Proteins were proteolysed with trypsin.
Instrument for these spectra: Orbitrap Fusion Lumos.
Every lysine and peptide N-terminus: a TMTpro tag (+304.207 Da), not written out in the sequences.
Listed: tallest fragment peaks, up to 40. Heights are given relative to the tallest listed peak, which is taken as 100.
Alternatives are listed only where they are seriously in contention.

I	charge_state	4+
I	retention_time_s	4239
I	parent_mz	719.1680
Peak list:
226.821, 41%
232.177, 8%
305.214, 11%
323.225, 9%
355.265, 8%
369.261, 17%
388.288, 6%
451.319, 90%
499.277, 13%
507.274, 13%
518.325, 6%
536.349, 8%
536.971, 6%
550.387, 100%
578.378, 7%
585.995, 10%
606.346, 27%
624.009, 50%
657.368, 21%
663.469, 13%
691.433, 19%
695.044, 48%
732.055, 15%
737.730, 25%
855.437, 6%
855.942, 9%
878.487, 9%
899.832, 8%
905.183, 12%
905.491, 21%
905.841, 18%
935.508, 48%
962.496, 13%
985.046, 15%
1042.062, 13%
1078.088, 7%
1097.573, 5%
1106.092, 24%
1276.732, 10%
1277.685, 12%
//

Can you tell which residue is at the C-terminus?
Lysine, i.e. K.

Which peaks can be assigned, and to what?
y1 +K at 451.32, y2 +V at 550.39, y3 +I at 663.47, b1²⁺ +K at 369.26, b8³⁺ at 499.28, b9³⁺ +L at 536.97, b10²⁺ +F at 878.49, b10³⁺ at 586.00, b11²⁺ +N at 935.51, b11³⁺ at 624.01, b12²⁺ +V at 985.05, b13²⁺ +N at 1042.06, b13³⁺ at 695.04, b15²⁺ +AG at 1106.09, b15³⁺ at 737.73, b6-NH3 at 1276.73, b15-NH3²⁺ at 1097.57, intact tag at 305.21

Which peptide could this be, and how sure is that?
#1 KPGMDRSDLFNVNAGIVK (almost certain, 99%)

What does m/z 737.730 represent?
The identity of the m/z 737.730 peak is b15³⁺: the first 15 residues (KPGMDRSDLFNVNAG), charge 3+.

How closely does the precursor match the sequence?
Calc. m/z 719.1676, error +0.5 ppm.